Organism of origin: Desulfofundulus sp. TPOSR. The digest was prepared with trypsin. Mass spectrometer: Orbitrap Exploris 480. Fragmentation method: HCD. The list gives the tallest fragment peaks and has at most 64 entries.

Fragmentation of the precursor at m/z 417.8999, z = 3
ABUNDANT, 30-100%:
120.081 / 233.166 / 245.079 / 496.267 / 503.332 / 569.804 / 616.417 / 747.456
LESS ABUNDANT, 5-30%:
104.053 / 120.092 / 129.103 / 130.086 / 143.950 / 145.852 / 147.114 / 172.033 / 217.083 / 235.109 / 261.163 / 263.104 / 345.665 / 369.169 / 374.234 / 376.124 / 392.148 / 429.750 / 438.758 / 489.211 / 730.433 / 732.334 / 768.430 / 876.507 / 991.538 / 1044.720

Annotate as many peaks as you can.
147.114 → y_1+ +K
503.332 → y_4+ +SRI
616.417 → y_5+ +L
747.456 → y_6+ +M
374.234 → y_6++
876.507 → y_7+ +E
438.758 → y_7++
991.538 → y_8+ +D
496.267 → y_8++
569.804 → y_9++ +F
261.163 → b_2+ +LF
129.103 → y_1-H2O+
130.086 → y_1-NH3+
730.433 → y_6-NH3+
429.750 → y_7-H2O++
233.166 → a_2+
217.083 → internal-DE-CO
235.109 → internal-FD-CO
245.079 → internal-DE
263.104 → internal-FD
392.148 → internal-FDE
104.053 → Imm-M
120.081 → Imm-F

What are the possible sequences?
  LFDEMLSRIK - confident, 99%

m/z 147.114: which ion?
m/z 147.114 is y_1+: the last residue (K), charge 1+.